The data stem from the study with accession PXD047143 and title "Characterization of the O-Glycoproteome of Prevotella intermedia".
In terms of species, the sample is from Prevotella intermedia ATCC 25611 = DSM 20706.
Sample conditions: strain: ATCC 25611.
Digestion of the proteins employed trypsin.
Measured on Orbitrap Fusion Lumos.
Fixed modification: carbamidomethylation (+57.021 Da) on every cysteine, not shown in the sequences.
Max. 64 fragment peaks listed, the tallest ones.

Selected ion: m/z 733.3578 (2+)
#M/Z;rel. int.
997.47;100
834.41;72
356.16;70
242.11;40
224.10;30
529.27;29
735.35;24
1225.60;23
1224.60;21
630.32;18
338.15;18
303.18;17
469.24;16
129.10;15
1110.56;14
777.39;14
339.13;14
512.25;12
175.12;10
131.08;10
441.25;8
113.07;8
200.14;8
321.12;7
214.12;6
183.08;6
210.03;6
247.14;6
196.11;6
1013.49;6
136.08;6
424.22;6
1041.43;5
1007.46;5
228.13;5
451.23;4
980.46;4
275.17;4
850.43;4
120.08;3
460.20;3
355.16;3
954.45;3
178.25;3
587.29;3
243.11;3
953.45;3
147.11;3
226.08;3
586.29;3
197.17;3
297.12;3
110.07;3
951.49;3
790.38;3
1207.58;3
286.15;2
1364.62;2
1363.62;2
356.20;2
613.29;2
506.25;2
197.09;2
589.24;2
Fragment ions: 175.12 -> y1 | 303.18 -> y2 | 529.27 -> y4 | 630.32 -> y5 | 777.39 -> y6 | 834.41 -> y7 | 997.47 -> y8 | 1110.56 -> y9 | 1224.60 -> y10 | 242.11 -> b2 | 356.16 -> b3 | 469.24 -> b4 | 286.15 -> y2-NH3 | 512.25 -> y4-NH3 | 613.29 -> y5-NH3 | 980.46 -> y8-NH3 | 1207.58 -> y10-NH3 | 224.10 -> b2-H2O | 338.15 -> b3-H2O | 339.13 -> b3-NH3 | 451.23 -> b4-H2O | 214.12 -> a2 | 441.25 -> a4 | 200.14 -> NI-CO internal | 228.13 -> NI internal | 243.11 -> QN internal | 355.16 -> PEQ internal | 356.20 -> QNI internal | 120.08 -> F immonium | 136.08 -> Y immonium | 1225.60 -> y10 M+1
Match: [Acetyl]-AQNIYGFTPEQR (0.80) / another sequence or form (0.20)